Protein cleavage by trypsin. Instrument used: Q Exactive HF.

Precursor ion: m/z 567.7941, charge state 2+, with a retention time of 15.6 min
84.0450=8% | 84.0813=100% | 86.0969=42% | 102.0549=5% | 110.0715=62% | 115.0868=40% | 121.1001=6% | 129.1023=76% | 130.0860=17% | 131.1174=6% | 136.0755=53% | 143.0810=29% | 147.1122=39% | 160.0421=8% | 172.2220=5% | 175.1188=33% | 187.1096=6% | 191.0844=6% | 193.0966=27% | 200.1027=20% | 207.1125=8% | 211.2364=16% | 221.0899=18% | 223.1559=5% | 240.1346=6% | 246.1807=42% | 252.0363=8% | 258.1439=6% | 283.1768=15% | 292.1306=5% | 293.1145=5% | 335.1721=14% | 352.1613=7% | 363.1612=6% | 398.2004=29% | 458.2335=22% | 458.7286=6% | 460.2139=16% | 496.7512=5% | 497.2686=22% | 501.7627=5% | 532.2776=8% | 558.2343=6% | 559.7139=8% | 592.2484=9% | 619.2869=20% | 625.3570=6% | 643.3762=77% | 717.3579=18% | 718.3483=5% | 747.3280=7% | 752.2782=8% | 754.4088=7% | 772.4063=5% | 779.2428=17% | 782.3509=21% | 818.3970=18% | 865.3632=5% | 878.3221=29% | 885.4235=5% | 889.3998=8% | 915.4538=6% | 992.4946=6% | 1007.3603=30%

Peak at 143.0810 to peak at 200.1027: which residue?
Gap of 57.0217 observed, consistent with residue mass 57.0215 for glycine (G).

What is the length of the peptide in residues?
11 amino acid residues.

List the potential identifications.
AAGYEPGKDVK
Confidence: firm, 99%

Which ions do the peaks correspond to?
84.0450 = E-H2O immonium, 84.0813 = K-NH3 immonium, 102.0549 = E immonium, 115.0868 = a_2, 129.1023 = y_1-H2O, 130.0860 = y_1-NH3, 136.0755 = Y immonium, 143.0810 = b_2, 147.1122 = y_1, 200.1027 = b_3, 246.1807 = y_2, 283.1768 = int(PGK), 292.1306 = int(AGY), 335.1721 = a_4, 363.1612 = b_4, 398.2004 = int(PGKD), 496.7512 = y_9++, 497.2686 = int(PGKDV), 532.2776 = y_10++, 625.3570 = y_6-H2O, 643.3762 = y_6, 754.4088 = y_7-H2O, 772.4063 = y_7, 889.3998 = b_9, 992.4946 = y_9

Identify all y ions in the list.
y1, y2, y6, y7, y9 and y10.

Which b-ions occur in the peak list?
b2, b3, b4 and b9.

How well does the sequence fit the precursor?
A theoretical m/z of 567.7931 puts the error at +1.7 ppm.

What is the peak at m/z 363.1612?
At m/z 363.1612: b_4, corresponding to the first 4 residues (AAGY), charge 1+.